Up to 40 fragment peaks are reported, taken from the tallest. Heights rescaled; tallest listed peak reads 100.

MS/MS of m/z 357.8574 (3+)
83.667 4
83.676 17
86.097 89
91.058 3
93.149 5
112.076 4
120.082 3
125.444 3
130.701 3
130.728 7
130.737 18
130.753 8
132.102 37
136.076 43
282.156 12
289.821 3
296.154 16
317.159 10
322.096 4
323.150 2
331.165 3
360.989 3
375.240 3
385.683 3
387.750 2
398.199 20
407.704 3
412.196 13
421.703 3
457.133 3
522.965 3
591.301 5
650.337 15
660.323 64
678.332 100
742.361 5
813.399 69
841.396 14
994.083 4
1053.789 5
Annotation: 132.10 (y1 +L) | 591.30 (b5) | 296.15 (b5++) | 678.33 (b6 +S) | 841.40 (b7 +Y) | 660.32 (b6-H2O) | 412.20 (b7-H2O++) | 650.34 (a6) | 813.40 (a7) | 86.10 (imm(L/I)) | 136.08 (imm(Y))
Suggested sequence: APREHSYVL
Probability: 0.99
Modified residues: none
Elemental formula: C48H74N14O14
From protein: Zinc finger protein 185 (ZNF185, O15231)
Residues: 189-197
Organism: Homo sapiens
Measured neutral mass: 1070.550 Da
Residues the ladder does not order: A1-H5

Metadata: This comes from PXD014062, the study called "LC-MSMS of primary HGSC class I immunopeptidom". Species of origin: Homo sapiens. Conditions of this sample: material: ovarian tumor tissue; clinical group: high-grade serous ovarian carcinoma; extract: MHC class I immunoprecipitated peptides (W6/32). Digestion protocol: none (no protease). Recorded on Q Exactive HF.